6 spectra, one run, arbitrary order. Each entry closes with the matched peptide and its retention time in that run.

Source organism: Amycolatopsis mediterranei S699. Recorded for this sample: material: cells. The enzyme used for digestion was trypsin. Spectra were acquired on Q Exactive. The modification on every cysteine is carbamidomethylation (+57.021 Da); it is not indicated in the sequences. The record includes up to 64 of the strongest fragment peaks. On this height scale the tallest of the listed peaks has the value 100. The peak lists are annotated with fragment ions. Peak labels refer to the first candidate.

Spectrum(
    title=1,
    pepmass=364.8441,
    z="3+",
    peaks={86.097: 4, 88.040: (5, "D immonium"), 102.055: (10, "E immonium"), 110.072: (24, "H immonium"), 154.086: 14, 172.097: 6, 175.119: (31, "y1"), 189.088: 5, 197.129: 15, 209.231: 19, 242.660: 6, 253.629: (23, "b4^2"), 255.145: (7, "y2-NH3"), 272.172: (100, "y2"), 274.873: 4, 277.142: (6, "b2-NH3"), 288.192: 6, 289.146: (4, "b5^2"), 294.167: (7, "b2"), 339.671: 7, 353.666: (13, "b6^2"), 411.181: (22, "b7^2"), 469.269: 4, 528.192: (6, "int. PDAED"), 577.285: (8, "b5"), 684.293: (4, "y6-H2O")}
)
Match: HRPDAEDPR 99%
RT: 20.2 min

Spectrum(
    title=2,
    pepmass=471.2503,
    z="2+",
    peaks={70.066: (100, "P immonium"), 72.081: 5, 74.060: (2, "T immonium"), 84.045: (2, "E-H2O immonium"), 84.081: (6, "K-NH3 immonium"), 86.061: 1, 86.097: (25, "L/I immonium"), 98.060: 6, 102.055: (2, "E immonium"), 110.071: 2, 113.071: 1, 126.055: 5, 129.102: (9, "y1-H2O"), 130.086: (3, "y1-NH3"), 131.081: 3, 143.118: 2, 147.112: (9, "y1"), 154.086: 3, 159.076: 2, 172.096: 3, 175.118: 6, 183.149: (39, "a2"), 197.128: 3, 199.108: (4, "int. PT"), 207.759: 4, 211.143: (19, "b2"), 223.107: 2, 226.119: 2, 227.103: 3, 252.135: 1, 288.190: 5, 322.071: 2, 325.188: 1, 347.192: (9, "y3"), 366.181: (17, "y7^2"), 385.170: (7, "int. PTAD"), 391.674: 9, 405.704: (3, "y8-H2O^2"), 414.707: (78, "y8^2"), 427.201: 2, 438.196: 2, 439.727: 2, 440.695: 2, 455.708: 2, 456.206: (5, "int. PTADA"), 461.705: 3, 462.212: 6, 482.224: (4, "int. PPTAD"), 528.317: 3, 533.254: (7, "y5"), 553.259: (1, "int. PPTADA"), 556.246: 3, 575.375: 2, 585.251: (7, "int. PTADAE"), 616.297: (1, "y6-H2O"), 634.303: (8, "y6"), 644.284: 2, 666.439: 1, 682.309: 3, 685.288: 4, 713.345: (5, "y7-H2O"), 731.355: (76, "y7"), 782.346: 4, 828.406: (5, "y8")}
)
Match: LPPTADAEK 99%
RT: 28.8 min

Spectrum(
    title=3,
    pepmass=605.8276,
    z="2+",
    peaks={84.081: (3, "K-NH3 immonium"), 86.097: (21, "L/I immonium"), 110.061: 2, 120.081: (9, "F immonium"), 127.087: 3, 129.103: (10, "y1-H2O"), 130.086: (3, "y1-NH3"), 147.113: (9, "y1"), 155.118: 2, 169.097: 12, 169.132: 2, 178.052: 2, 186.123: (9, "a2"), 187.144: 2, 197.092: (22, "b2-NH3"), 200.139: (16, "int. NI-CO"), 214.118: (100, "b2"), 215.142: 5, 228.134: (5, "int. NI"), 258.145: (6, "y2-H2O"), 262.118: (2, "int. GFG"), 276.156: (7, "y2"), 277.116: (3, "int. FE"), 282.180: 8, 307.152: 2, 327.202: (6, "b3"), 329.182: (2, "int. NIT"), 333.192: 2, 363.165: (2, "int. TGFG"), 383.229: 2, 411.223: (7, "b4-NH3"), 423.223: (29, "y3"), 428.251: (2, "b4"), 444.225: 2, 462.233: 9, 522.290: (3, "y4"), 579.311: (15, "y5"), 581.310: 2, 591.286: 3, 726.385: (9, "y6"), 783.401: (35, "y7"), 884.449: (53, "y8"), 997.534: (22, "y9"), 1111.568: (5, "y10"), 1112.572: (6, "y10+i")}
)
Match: VNITGFGVFEK 99%
RT: 47.1 min

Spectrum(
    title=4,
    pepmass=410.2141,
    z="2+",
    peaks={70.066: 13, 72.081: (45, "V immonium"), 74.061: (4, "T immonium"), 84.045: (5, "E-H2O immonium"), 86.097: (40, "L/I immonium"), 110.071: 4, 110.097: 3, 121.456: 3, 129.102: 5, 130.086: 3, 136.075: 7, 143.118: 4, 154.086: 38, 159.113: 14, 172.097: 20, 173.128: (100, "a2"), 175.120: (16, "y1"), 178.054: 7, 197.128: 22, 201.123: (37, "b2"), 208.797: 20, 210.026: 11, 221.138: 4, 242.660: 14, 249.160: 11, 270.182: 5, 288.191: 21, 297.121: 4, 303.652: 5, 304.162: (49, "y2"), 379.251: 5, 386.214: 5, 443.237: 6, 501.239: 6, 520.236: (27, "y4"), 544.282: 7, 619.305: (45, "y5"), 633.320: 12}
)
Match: SLVTDER 95%
RT: 25.8 min

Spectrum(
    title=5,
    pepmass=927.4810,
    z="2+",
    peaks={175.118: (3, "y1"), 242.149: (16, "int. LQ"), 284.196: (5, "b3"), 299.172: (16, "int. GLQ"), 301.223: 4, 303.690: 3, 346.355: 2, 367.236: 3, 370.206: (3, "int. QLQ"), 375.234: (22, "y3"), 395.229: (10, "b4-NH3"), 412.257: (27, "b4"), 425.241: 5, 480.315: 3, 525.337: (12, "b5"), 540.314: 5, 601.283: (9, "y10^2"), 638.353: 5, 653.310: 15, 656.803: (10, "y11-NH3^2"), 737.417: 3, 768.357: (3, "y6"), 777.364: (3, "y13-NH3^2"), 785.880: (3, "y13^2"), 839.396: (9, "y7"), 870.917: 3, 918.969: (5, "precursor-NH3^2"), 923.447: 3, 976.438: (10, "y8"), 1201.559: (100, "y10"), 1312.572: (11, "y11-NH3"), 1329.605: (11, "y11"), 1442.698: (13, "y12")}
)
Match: IGLQLQPQHADYDSIR 99%
RT: 40.3 min

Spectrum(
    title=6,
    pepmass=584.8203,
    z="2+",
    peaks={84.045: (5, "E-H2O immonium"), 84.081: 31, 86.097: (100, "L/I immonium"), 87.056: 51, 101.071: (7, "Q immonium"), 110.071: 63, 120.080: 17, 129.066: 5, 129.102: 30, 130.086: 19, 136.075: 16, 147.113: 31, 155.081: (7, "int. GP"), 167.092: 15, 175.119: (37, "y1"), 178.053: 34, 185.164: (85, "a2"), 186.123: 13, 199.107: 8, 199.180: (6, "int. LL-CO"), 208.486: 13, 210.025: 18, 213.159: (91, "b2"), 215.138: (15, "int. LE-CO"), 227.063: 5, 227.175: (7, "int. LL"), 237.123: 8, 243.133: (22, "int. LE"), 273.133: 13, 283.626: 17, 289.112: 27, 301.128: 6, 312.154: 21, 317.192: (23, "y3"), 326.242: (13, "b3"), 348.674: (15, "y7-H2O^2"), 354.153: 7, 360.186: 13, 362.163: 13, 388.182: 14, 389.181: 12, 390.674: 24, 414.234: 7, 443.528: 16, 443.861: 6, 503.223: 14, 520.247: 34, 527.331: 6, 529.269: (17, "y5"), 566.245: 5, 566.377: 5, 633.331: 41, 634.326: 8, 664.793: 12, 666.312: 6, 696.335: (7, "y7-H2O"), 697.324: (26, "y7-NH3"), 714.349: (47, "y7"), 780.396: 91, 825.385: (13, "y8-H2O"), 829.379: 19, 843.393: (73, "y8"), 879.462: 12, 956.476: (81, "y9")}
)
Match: VLLEQGPDAAR 99%
Probable co-eluting peptide: SSNVFLSNGSR, charge 2, m/z 584.29; its peaks: b3 289.112, b4 388.182, y5 520.247, y6 633.331, y7 780.396, y8 879.462
RT: 38.8 min